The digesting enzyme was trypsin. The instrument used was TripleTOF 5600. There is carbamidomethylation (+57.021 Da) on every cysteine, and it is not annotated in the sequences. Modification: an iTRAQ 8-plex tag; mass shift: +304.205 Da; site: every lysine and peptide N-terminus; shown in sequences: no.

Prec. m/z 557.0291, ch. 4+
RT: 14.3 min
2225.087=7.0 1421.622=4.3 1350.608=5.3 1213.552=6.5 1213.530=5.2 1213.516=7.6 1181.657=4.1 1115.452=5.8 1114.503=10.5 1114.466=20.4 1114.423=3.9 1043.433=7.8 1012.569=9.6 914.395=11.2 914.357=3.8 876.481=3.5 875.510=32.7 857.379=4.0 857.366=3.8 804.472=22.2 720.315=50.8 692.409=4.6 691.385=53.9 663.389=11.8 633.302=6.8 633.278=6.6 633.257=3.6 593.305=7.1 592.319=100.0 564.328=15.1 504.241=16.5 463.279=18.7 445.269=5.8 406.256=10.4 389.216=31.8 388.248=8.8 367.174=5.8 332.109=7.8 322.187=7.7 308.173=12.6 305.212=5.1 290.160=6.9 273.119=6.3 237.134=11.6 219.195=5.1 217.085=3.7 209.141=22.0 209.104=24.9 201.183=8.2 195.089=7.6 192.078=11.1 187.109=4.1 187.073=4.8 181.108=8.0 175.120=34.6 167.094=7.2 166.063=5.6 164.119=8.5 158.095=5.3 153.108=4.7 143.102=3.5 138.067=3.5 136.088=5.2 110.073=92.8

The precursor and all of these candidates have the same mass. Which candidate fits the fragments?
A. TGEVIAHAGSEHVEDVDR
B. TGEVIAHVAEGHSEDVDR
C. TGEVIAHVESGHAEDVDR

B, namely TGEVIAHVAEGHSEDVDR. Count of matched b and y ions: 14 for A, 19 for B and 15 for C.

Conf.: secure
Assigned peaks: 110.073 (imm. H); 158.095 (y1-NH3); 175.120 (y1); 181.108 (internal-AH-CO); 195.089 (internal-GH); 209.104 (internal-AH); 237.134 (internal-HV); 273.119 (y2-NH3); 305.212 (cleaved tag); 308.173 (internal-AHV); 322.187 (internal-IAH); 332.109 (internal-SED); 389.216 (y3); 406.256 (b1); 445.269 (b2-H2O); 463.279 (b2); 504.241 (y4); 564.328 (a3); 592.319 (b3); 633.278 (y5); 691.385 (b4); 720.315 (y6); 804.472 (b5); 857.379 (y7); 875.510 (b6); 914.395 (y8); 1012.569 (b7); 1043.433 (y9); 1114.466 (y10); 1213.552 (y11); 1350.608 (y12); 1421.622 (y13); 2225.087 (precursor)